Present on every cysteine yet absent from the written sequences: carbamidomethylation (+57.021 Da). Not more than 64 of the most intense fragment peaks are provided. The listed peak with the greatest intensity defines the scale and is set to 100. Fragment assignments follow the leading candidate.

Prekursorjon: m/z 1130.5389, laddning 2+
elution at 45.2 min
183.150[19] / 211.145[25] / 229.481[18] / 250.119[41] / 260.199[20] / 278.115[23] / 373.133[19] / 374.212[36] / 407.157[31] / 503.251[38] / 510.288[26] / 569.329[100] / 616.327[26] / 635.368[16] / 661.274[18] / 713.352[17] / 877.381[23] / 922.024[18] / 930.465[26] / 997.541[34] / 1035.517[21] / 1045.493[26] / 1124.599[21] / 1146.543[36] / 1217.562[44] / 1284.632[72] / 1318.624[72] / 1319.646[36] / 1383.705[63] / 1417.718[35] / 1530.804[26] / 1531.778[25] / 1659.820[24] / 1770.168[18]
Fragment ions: {"y2": 260.199, "y4": 510.288, "y9": 1124.599, "y10": 1284.632, "y11": 1383.705, "b2": 278.115, "b3": 407.157, "b7": 877.381, "a2": 250.119, "internal-ENE": 373.133}
Putative peptide: NYENENIVCLDCLISYLK, 90%
Modifications: only the fixed ones | Calculated mass: 2259.0552 Da | Cleavages seen: 7 of 17 | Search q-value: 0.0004 | Observed mass: 2259.063 Da | Residues the ladder does not order: N1-Y2, N4-I7, L10-I14, S15-Y16, L17-K18
Looks chimeric with: VEPLYELVTATDFAYSSTVR, 2+, precursor 1131.07. Ions: y8 930.465, y9 1045.493, y10 1146.543, y12 1318.624, y15 1659.820

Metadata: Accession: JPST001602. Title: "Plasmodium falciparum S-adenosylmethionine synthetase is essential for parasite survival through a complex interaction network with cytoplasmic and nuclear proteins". Sample conditions: organism: Plasmodium falciparum; strain: NF54; extract: streptavidin pull-down of biotinylated proteins; method: nanoLC-MS/MS Orbitrap Exploris 480 DDA positive mode. The digesting enzyme was trypsin. Precursor fragmentation: HCD.